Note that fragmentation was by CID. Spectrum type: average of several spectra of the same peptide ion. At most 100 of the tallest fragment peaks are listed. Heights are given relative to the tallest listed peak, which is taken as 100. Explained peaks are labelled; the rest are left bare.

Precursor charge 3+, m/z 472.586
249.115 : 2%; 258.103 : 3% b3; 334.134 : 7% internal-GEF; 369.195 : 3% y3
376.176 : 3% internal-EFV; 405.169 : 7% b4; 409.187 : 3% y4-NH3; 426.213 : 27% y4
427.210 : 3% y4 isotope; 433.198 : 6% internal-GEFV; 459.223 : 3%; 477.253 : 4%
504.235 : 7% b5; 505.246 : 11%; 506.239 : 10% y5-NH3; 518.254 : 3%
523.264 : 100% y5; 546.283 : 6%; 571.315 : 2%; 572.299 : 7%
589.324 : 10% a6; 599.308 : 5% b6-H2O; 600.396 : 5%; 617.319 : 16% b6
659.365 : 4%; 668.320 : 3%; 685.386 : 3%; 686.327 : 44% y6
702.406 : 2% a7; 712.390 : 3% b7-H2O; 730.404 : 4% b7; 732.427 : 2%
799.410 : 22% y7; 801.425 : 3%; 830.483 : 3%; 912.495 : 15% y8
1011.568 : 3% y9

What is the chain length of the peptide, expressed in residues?
Peptide length = 13 residues.

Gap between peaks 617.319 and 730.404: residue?
Taking the difference yields 113.085, in agreement with leucine or isoleucine (L/I), residue mass 113.084.

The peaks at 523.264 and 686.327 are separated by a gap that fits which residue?
The spacing of 163.063 matches tyrosine (Y), whose residue mass is 163.063.

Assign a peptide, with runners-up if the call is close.
AGEFVLLYPGGHR 0.99

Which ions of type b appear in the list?
b3, b4, b5, b6 and b7.

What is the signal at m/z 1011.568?
The m/z 1011.568 peak is y9, meaning the last 9 residues (VLLYPGGHR), charge 1+.

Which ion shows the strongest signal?
The ion at m/z 523.264 is y5, corresponding to the last 5 residues (PGGHR), charge 1+.

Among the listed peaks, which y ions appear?
y3, y4, y5, y6, y7, y8 and y9.